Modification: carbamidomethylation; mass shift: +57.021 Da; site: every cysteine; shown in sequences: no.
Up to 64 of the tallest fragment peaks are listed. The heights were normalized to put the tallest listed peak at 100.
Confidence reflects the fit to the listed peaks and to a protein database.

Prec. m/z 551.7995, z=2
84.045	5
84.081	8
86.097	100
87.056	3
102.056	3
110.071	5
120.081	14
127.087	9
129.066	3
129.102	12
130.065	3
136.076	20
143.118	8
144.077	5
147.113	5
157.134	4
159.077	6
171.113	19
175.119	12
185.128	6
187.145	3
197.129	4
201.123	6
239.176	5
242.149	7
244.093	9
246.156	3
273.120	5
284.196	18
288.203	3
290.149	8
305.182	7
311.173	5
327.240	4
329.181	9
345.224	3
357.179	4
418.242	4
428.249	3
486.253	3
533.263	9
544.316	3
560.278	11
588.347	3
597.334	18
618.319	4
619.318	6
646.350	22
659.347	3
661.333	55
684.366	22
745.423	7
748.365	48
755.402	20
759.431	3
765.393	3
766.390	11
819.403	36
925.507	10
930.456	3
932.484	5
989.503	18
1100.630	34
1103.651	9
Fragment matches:
175.119: y1
288.203: y2
661.333: y5
748.365: y6
819.403: y7
932.484: y8
989.503: y9
171.113: b2
284.196: b3
597.334: y5-CH4SO
684.366: y6-CH4SO
755.402: y7-CH4SO
925.507: y9-CH4SO
486.253: y9-H2O(2+)
143.118: a2
157.134: internal-LA-CO
159.077: internal-AS
185.128: internal-LA
242.149: internal-GLA
329.181: internal-GLAS
84.045: E-H2O immonium
86.097: L/I immonium
102.056: E immonium
What it could be:
- IGLASPEM[Oxidation]IR (99%)
Theoretical neutral mass: 1101.5852 Da; Precursor mass error: -0.7 ppm; Bonds covered: 7 of 9; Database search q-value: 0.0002; Species: Pseudomonas aeruginosa; Order not fixed by the main ion series: P6-M8

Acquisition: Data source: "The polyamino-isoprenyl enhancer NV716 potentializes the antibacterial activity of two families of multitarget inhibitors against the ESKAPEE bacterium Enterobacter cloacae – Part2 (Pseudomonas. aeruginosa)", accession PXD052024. The sample analysed here came from Pseudomonas aeruginosa BWHPSA046. The enzyme used for digestion was trypsin. Source instrument: Q Exactive Plus. Where isotope peaks gave a fragment's charge, it was converted to its singly charged m/z.